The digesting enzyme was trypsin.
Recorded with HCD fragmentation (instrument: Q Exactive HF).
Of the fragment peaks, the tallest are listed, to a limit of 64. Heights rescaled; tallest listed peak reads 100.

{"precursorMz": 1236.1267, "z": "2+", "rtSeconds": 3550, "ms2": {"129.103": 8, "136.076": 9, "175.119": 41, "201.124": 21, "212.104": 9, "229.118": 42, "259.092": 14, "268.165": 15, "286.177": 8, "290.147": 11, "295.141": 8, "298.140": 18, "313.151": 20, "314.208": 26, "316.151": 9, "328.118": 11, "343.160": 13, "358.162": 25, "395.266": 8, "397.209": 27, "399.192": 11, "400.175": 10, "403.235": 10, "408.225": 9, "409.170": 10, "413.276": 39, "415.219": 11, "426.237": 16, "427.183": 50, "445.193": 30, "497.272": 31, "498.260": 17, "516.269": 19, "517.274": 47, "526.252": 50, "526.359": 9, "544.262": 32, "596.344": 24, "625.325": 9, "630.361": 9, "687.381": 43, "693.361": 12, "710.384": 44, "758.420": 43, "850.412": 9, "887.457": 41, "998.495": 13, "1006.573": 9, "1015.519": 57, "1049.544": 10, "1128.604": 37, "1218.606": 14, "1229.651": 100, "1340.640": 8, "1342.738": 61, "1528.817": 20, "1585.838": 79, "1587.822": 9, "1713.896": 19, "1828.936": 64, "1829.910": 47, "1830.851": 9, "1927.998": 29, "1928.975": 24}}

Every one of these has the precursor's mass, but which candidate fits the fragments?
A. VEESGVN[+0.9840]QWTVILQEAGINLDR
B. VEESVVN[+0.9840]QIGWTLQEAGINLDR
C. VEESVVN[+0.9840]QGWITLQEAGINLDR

C, peptide VEESVVN[+0.9840]QGWITLQEAGINLDR. Matched b and y ions by option: 13 for A, 19 for B and 21 for C.

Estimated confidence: 98%
Annotation: y1 (175.119), y2 (290.147), y3 (403.235), y4 (517.274), y5 (630.361), y6 (687.381), y7 (758.420), y8 (887.457), y9 (1015.519), y10 (1128.604), y11 (1229.651), y12 (1342.738), y13 (1528.817), y14 (1585.838), y15 (1713.896), y16 (1828.936), y17 (1927.998), b2 (229.118), b3 (358.162), b4 (445.193), b5 (544.262), y9-NH3 (998.495), b4-H2O (427.183), b5-H2O (526.252), b6-H2O (625.325), a2 (201.124), a5 (516.269), EE internal (259.092), SVV-H2O internal (268.165), SVV internal (286.177), ESV-H2O internal (298.140), ESV internal (316.151), VN[+0.9840]Q internal (343.160), ESVV internal (415.219)